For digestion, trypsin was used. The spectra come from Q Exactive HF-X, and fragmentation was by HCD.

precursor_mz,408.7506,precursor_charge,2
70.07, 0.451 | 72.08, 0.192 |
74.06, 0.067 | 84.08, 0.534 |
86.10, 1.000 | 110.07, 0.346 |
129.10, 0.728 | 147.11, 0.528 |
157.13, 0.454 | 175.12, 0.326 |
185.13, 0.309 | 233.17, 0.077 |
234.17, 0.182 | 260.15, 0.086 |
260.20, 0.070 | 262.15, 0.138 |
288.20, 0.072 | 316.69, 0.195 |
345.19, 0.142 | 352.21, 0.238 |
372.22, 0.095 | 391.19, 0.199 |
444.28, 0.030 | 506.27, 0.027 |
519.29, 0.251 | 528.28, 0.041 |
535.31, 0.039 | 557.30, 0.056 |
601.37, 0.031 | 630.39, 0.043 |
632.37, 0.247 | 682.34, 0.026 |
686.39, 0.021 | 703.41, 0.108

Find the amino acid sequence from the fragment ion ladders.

The precursor, m/z 408.7506 with charge state 2+, has neutral mass 815.487 Da.

y ions read from the C-terminal end; the starting point is water plus a proton (19.018):
y1 175.12: +156.10 = R
y2 262.15: +87.03 = S
y3 391.19: +129.04 = E
y4 519.29: +128.10 = K
y5 632.37: +113.08 = L/I
y6 703.41: +71.04 = A
Beyond the last y ion, up to the whole peptide (MH+): 113.08 = L/I

Assigned peptide LALKESR, theoretical mass 815.487 Da. Caveat: nothing in these steps tells L from I.

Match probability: 0.99
Annotated peaks: 84.08 (K-NH3 immonium) | 86.10 (L/I immonium) | 157.13 (a2+) | 175.12 (y1+) | 185.13 (b2+) | 260.15 (y4++) | 262.15 (y2+) | 316.69 (y5++) | 352.21 (y6++) | 391.19 (y3+) | 519.29 (y4+) | 632.37 (y5+) | 703.41 (y6+)